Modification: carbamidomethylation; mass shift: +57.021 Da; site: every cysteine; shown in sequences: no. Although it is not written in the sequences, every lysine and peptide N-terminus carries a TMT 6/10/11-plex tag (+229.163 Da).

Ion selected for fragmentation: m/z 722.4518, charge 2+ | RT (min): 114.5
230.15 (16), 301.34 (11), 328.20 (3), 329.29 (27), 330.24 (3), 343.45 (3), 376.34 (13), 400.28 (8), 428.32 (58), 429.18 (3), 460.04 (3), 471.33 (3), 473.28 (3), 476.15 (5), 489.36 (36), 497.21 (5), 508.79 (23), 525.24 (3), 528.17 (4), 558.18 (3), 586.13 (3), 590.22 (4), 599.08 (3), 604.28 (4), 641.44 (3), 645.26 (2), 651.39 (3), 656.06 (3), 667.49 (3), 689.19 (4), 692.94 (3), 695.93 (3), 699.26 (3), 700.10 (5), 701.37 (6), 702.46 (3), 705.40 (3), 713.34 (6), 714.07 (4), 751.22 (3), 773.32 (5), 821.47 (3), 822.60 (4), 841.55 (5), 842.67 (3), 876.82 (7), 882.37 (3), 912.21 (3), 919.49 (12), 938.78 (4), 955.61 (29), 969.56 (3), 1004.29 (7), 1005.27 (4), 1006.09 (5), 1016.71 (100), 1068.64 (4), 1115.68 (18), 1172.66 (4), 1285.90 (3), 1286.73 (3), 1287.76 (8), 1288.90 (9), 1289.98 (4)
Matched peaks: 376.34 = y1 +K; 489.36 = y2 +I; 919.49 = y6; 1016.71 = y7 +P; 508.79 = y7(2+); 1115.68 = y8 +V; 329.29 = b1 +V; 428.32 = b2 +V; 955.61 = b7; 1068.64 = b8 +I; 471.33 = y2-H2O; 301.34 = a1; 400.28 = a2; 429.18 = b2 M+1
Match: VVPPAFDIK
Reliability: 0.99
Next best: nothing close
Formula: C64[13C]8H116N12[15N]2O16
Calculated mass: 1442.8903 Da
Precursor mass error: -0.9 ppm
Explained intensity: 63%
Backbone bonds with an ion: 5 of 8
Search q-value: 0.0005
Protein match: Ubiquitin-activating enzyme E1 1 (PAPYR_7230, A0ABQ8UG07)
Residues: 432-440
Species: Paratrimastix pyriformis
Precursor neutral mass: 1442.889 Da
Order not fixed by the main ion series: P4-D7

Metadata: Origin (species): Paratrimastix pyriformis. Sample details: material: cells; tmt channels: differential centrifugation subcellular fractions (LOPIT). The protein sample was treated with trypsin for digestion. Fragmentation: CID; instrument: Orbitrap Fusion. Fragment masses are of low resolution, good to about 0.5 m/z.